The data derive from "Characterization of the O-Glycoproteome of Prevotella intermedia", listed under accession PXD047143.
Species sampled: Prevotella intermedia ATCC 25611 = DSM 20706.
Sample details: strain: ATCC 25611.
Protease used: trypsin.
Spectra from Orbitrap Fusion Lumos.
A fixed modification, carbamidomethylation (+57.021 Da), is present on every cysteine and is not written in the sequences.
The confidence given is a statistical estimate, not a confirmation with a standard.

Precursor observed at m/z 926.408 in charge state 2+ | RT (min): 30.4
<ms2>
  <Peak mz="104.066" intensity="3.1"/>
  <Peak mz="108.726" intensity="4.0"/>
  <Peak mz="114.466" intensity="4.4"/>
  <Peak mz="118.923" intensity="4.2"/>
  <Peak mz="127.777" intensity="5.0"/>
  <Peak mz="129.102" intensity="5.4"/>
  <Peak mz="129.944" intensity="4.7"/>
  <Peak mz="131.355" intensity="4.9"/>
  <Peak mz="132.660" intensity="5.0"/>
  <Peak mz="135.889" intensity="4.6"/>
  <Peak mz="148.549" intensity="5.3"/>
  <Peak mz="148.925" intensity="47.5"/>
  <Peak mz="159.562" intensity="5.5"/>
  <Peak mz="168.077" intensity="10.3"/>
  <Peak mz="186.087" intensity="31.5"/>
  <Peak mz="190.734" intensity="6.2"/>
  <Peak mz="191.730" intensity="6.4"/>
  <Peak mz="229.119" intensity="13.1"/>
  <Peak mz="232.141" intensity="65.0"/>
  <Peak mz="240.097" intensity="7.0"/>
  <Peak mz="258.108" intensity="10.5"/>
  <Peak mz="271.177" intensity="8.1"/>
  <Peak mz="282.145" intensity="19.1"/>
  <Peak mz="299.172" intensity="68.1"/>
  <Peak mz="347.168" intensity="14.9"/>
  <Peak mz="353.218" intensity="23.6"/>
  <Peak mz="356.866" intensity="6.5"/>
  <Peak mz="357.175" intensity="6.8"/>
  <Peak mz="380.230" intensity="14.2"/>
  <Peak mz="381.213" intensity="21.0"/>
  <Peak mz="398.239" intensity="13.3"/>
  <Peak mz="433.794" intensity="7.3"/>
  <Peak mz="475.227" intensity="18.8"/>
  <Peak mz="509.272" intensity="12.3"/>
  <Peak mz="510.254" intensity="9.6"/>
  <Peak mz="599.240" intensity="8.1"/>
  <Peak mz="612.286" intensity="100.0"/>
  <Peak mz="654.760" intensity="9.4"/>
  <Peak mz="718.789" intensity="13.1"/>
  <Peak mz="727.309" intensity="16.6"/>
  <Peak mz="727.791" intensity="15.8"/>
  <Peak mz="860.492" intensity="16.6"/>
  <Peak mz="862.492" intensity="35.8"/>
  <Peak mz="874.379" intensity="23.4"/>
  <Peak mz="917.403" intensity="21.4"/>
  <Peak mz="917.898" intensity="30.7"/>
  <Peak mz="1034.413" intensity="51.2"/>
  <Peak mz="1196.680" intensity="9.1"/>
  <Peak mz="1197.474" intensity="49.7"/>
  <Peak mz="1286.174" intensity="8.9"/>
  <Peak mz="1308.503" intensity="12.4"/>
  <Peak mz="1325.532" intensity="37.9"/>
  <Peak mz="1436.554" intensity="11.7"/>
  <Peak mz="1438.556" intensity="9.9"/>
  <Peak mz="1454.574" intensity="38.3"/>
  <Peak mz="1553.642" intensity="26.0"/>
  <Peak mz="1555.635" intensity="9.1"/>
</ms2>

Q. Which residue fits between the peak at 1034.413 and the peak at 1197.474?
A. Gap of 163.061 observed, consistent with residue mass 163.063 for tyrosine (Y).

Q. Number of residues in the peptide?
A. 15 amino acid residues.

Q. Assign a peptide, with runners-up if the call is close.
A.
#1 QGLVEQYCFDHQDGR: very strong

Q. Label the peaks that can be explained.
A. 232.141 y2, 347.168 y3, 475.227 y4, 612.286 y5, 727.309 y6, 874.379 y7, 1034.413 y8, 1197.474 y9, 599.240 y9 2+, 1325.532 y10, 1454.574 y11, 727.791 y11 2+, 1553.642 y12, 186.087 b2, 299.172 b3, 398.239 b4, 1308.503 y10-NH3, 654.760 y10-NH3 2+, 1436.554 y11-H2O, 718.789 y11-H2O 2+, 168.077 b2-H2O, 282.145 b3-NH3, 380.230 b4-H2O, 381.213 b4-NH3, 509.272 b5-H2O, 510.254 b5-NH3, 271.177 a3, 917.403 p-H2O 2+, 917.898 p-NH3 2+, 229.119 VE internal, 240.097 EQ-H2O internal, 258.108 EQ internal, 357.175 VEQ internal

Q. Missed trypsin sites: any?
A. Missed sites: 0.

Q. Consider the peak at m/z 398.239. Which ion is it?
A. Ion b4 is the peak at m/z 398.239: the first 4 residues (QGLV), charge 1+.

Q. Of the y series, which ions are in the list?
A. y2, y3, y4, y5, y6, y7, y8, y9, y10, y11 and y12.

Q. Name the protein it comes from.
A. DUF4348 domain-containing protein (CTM62_12010, A0A2D3LA70), residues 148 to 162 (not unique: other genes encoding it, 8).